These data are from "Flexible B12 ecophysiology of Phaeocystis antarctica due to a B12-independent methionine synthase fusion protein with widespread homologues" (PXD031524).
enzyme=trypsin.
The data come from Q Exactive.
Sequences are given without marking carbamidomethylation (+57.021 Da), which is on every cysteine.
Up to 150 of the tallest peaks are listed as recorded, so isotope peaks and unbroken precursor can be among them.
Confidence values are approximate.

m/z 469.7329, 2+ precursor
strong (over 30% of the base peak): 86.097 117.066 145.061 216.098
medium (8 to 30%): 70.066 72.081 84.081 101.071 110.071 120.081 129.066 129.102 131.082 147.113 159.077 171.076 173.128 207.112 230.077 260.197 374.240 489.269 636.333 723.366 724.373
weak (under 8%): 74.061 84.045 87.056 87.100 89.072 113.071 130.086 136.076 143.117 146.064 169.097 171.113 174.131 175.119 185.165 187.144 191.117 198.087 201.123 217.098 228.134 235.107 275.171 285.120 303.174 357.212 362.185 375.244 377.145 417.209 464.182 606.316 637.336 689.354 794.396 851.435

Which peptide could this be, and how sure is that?
SGASFDNLK (near certain)

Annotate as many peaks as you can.
84.081 immonium K-NH3 | 86.097 immonium L/I | 87.056 immonium N | 87.100 immonium L/I iso1 | 101.071 int(GA-CO) | 117.066 a2 | 120.081 immonium F | 129.066 int(GA) | 129.102 y1-H2O | 130.086 y1-NH3 | 131.082 int(AS-CO) | 145.061 b2 | 146.064 b2 iso1 | 147.113 y1 | 159.077 int(AS) | 198.087 b3-H2O | 207.112 int(SF-CO) | 216.098 b3 | 217.098 int(SF-H2O) | 228.134 int(NL) | 230.077 int(DN) | 235.107 int(SF) | 260.197 y2 | 285.120 b4-H2O | 357.212 y3-NH3 | 362.185 y6(2+) | 374.240 y3 | 375.244 y3 iso1 | 377.145 int(FDN) | 417.209 y8-H2O(2+) | 489.269 y4 | 636.333 y5 | 637.336 y5 iso1 | 723.366 y6 | 724.373 y6 iso1 | 794.396 y7 | 851.435 y8

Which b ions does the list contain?
b2 and b3.